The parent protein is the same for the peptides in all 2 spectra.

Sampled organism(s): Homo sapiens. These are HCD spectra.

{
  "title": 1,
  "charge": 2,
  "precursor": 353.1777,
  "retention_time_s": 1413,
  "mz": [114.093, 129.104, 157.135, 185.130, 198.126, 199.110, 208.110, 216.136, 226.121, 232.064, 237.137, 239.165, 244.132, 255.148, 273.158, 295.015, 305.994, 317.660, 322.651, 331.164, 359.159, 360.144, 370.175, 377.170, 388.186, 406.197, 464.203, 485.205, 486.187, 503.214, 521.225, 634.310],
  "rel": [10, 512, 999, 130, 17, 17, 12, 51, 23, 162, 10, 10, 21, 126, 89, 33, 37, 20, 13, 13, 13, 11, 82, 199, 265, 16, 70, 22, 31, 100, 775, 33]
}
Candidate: AIGSKDD
Match confidence: 0.98
Peak assignments: 377.17 y3; 464.20 y4; 521.23 y5; 634.31 y6; 317.66 y6^2; 185.13 b2; 359.16 y3-18; 360.14 y3-17; 503.21 y5-18; 157.14 a2; 198.13 int. SK-18; 216.14 int. SK; 244.13 int. KD; 255.15 int. GSK-18; 273.16 int. GSK; 331.16 int. SKD; 388.19 int. GSKD

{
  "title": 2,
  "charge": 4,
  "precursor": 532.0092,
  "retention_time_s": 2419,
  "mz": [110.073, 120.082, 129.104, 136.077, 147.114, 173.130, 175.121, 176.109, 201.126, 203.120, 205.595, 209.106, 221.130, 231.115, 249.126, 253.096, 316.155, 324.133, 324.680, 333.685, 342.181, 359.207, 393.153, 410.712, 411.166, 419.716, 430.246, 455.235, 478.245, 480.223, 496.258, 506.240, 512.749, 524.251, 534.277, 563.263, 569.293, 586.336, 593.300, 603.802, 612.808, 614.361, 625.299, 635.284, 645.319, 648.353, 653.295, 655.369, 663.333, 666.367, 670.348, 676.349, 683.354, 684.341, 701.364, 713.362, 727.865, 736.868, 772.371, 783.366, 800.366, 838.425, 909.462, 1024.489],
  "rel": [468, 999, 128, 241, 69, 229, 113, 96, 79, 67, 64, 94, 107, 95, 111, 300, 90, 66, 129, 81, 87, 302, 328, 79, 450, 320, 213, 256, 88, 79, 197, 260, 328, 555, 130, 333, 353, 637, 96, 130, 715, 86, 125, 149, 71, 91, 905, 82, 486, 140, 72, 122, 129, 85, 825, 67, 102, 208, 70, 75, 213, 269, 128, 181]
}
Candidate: HDGTIEFTSIDAHN[Deamidated]GVAPSR
Match confidence: 0.99
Peak assignments: 175.12 y1; 359.21 y3; 430.25 y4; 586.34 y6; 701.36 y7; 838.43 y8; 419.72 y8^2; 909.46 y9; 455.24 y9^2; 1024.49 y10; 512.75 y10^2; 569.29 y11^2; 612.81 y12^2; 663.33 y13^2; 736.87 y14^2; 253.10 b2; 411.17 b4; 524.25 b5; 653.30 b6; 800.37 b7; 342.18 y3-17; 683.35 y7-18; 684.34 y7-17; 410.71 y8-18^2; 603.80 y12-18^2; 727.87 y14-18^2; 393.15 b4-18; 506.24 b5-18; 635.28 b6-18; 496.26 a5; 625.30 a6; 772.37 a7; 173.13 int. SI-28; 201.13 int. SI; 209.11 int. AH; 221.13 int. FT-28; 231.12 int. FT-18; 249.13 int. FT; 316.16 int. SID; 324.13 int. DAH; 110.07 imm(H); 120.08 imm(F)

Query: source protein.
Serine/threonine-protein kinase VRK1 (VRK1, Q99986).

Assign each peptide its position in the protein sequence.
HDGTIEFTSIDAHNGVAPSR (221-240), AIGSKDD (330-336).

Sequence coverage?
covered=27; length=396 residues; coverage=7%